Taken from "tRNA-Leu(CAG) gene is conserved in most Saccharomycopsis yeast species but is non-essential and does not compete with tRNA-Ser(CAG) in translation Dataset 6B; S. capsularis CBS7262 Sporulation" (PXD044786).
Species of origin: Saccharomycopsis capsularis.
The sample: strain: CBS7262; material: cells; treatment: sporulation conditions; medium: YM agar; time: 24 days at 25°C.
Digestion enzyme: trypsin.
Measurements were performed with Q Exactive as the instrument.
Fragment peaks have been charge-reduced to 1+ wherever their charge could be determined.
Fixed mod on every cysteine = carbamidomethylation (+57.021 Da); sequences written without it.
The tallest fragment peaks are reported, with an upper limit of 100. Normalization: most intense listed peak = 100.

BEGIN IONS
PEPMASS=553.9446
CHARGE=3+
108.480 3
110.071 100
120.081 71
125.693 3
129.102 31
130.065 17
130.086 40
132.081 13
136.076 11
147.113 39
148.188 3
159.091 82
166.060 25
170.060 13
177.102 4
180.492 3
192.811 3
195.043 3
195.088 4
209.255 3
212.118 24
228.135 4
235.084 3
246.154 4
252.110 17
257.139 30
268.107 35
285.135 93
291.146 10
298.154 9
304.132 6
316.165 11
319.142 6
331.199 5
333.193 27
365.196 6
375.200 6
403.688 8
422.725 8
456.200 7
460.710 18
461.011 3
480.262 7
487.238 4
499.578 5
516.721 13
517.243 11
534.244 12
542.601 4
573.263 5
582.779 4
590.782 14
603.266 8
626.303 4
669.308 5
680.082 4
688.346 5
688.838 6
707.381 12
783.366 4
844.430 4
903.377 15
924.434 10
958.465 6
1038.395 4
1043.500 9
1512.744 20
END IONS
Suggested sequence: FHGGGFVNHNLFWK (confidence 0.99)
Modified residues: none; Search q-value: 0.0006; Protein match: Superoxide dismutase (DASC09_019920, A0AAV5QJ74); Protein positions: 97-110; Order taken from the database: V7-N8
Annotation:
m/z 147.11: y1
m/z 333.19: y2
m/z 480.26: y3
m/z 707.38: y5
m/z 844.43: y6
m/z 422.73: y6²⁺
m/z 688.35: y12²⁺
m/z 1512.74: y13
m/z 285.14: b2
m/z 456.20: b5
m/z 603.27: b6
m/z 534.24: b10²⁺
m/z 590.78: b11²⁺
m/z 129.10: y1-H2O
m/z 130.09: y1-NH3
m/z 316.17: y2-NH3
m/z 257.14: a2
m/z 195.09: int HG
m/z 228.14: int NL
m/z 252.11: int NH
m/z 375.20: int NLF
m/z 110.07: immonium H
m/z 120.08: immonium F
m/z 159.09: immonium W